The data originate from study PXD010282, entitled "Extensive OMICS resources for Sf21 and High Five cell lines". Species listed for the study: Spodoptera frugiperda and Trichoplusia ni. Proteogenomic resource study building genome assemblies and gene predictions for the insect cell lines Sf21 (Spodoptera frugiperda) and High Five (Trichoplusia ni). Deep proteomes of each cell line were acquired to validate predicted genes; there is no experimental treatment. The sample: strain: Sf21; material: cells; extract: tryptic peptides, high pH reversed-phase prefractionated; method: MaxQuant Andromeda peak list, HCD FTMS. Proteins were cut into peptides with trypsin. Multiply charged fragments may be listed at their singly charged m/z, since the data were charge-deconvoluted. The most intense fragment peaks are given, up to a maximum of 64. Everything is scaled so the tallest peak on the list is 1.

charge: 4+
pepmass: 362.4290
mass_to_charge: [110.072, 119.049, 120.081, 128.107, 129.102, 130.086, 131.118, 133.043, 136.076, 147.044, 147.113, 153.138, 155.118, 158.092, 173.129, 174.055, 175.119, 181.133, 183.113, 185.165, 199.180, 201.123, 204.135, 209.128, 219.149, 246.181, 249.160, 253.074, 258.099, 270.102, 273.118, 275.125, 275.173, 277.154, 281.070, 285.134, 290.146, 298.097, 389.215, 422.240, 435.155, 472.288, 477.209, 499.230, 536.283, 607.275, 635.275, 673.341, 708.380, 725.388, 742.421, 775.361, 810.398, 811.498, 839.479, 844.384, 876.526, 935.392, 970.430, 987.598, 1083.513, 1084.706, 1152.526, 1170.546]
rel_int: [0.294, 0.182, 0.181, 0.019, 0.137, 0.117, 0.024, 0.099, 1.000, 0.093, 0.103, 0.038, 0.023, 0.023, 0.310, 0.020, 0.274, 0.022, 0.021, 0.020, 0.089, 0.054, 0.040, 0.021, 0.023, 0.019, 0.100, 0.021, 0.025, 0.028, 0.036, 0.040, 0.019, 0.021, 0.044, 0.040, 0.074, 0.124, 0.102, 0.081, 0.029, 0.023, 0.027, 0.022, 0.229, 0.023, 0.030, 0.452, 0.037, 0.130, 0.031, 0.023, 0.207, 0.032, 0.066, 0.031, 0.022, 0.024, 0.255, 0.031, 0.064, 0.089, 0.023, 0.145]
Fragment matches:
imm Y 136.076
y(5) 673.341
internal LS-CO 173.129
imm H 110.072
y(1) 175.119
y(7) 970.430
y(4) 536.283
y(6) 810.398
imm F 120.081
y(9) 1170.546
internal C[+57.0215]H 298.097
y(3) 389.215
a(2) 249.160
imm C(cam) 133.043
y(2) 290.146
y(8) 1083.513
internal LS 201.123
internal HF 285.134
internal HH 275.125
y(2)-NH3 273.118
internal C[+57.0215]HH 435.155
internal C[+57.0215]H-CO 270.102
y(7)-NH3++ 477.209
y(9)-H2O 1152.526
y(1)-NH3 158.092
internal HFVD 499.230
internal LS-H2O 183.113
b(2) 277.154
Shortlist:
1. YLSLC[+57.0215]HHFVDR: very high
Modifications: carbamidomethylation on C5
Molecular formula: C65H95N19O17S
Calculated mass: 1445.6874 Da
Explained intensity: 71%
Bonds covered: 9 of 10
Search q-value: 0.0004
Organism: Spodoptera frugiperda
Measured neutral mass: 1445.687 Da